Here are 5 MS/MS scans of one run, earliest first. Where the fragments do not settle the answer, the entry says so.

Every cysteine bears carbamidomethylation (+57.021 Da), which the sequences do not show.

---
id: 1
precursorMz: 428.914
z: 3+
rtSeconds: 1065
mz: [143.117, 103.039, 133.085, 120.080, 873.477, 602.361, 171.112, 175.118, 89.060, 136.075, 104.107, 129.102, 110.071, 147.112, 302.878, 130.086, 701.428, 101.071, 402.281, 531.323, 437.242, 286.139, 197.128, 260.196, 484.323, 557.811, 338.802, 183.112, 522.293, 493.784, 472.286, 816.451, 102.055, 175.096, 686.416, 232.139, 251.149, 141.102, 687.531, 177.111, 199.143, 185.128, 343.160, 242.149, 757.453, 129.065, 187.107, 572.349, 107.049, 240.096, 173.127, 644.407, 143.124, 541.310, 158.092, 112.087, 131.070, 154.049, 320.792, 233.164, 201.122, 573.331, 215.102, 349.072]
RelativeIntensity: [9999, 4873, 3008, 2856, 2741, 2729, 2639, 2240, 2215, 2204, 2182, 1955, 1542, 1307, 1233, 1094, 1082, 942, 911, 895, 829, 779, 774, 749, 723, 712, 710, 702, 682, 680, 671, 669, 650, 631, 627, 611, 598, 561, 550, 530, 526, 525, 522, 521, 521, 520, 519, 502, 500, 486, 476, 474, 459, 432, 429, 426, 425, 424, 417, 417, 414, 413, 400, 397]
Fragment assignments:
147.112 y1
402.281 y3
531.323 y4
602.361 y5
701.428 y6
816.451 y7
873.477 y8
437.242 y8^2+
493.784 y9^2+
522.293 y10^2+
557.811 y11^2+
171.112 b2
242.149 b3
129.102 y1-H2O
130.086 y1-NH3
143.117 a2
286.139 LGD internal
343.160 GLGD internal
102.055 imm(E)
112.087 imm(R-NH3)
Suggested sequence: GIAGLGDVAEVRK
Chance of being right: 0.99

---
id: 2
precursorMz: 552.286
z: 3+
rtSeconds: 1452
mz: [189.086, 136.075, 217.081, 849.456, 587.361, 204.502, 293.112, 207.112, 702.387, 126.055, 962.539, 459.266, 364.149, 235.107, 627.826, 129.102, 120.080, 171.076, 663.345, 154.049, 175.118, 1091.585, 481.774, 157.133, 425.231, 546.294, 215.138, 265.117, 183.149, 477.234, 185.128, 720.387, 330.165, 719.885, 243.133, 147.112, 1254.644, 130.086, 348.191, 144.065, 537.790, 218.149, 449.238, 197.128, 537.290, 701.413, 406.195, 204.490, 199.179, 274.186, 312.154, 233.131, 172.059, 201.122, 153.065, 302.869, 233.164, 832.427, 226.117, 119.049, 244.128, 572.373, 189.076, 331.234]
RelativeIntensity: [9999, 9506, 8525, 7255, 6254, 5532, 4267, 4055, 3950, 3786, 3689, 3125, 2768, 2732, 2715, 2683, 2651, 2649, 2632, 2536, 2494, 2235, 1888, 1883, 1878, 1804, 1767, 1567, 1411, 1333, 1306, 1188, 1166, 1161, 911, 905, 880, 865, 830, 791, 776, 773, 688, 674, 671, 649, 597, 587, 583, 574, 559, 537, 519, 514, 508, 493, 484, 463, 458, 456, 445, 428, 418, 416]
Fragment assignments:
175.118 y1
274.186 y2
459.266 y4
587.361 y5
702.387 y6
849.456 y7
425.231 y7^2+
962.539 y8
481.774 y8^2+
1091.585 y9
546.294 y9^2+
1254.644 y10
627.826 y10^2+
663.345 y11^2+
719.885 y12^2+
217.081 b2
330.165 b3
832.427 y7-NH3
537.290 y9-H2O^2+
312.154 b3-H2O
189.086 a2
157.133 LA-CO internal
185.128 LA internal
207.112 AY-CO internal
215.138 EL-CO internal
235.107 AY internal
243.133 EL internal
244.128 DK internal
265.117 YE-CO internal
293.112 YE internal
348.191 LAY internal
364.149 AYE internal
406.195 YEI internal
477.234 ELAY internal
120.080 imm(F)
136.075 imm(Y)
537.790 y9-H2O^2+ isotope
720.387 y12^2+ isotope
Suggested sequence: SELAYEIFDKGQVR
Chance of being right: 0.99

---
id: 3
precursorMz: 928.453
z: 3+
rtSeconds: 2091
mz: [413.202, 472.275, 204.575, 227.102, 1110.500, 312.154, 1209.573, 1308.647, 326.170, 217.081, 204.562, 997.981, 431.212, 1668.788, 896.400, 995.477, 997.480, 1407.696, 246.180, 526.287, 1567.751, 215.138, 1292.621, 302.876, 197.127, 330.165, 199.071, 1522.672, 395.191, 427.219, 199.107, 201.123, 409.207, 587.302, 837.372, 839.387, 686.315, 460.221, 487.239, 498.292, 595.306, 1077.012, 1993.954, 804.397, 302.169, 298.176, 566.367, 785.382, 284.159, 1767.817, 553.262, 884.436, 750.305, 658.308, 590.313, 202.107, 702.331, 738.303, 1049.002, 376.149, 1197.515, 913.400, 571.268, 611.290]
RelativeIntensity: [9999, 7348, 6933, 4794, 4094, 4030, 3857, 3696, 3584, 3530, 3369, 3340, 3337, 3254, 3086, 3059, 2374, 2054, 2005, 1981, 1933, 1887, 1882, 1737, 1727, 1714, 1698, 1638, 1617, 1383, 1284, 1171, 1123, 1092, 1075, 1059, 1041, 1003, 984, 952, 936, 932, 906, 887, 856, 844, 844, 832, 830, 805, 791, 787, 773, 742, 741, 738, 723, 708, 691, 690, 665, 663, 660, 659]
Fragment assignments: no assignments
Suggested sequence: unidentified

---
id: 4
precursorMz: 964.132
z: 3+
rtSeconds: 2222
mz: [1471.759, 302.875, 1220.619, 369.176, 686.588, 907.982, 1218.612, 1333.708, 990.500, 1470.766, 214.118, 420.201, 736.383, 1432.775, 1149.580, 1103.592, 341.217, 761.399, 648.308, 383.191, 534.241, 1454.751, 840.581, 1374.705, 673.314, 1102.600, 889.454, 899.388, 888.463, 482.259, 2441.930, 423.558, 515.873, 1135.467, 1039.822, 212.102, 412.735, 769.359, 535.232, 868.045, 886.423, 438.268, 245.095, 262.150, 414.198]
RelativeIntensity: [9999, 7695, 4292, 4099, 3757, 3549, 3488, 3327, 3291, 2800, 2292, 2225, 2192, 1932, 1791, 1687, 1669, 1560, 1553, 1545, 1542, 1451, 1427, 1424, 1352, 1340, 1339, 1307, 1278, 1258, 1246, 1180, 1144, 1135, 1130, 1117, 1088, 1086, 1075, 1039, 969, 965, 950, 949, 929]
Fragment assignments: no assignments
Suggested sequence: no reliable match

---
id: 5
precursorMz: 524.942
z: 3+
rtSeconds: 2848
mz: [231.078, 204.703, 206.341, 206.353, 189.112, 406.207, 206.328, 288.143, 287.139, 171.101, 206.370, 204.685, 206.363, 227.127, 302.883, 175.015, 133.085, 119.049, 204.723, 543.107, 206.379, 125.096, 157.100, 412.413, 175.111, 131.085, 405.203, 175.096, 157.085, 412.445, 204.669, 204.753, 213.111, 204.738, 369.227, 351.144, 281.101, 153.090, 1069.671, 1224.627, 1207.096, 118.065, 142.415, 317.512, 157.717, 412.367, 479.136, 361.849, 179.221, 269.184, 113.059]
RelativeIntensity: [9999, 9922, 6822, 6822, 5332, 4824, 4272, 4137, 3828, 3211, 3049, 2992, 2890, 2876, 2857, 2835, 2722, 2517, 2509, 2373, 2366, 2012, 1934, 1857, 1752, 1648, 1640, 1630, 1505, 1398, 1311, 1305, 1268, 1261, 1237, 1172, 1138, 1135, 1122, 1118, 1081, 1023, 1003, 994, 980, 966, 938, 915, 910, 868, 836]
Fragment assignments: no assignments
Suggested sequence: none found

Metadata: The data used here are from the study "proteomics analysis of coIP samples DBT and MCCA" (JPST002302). Taxon: Mus musculus. Conditions of this sample: treatment: anti-MCCA antibody pull-down. The enzyme used for digestion was trypsin. Spectra were acquired by HCD fragmentation; the instrument was Q Exactive.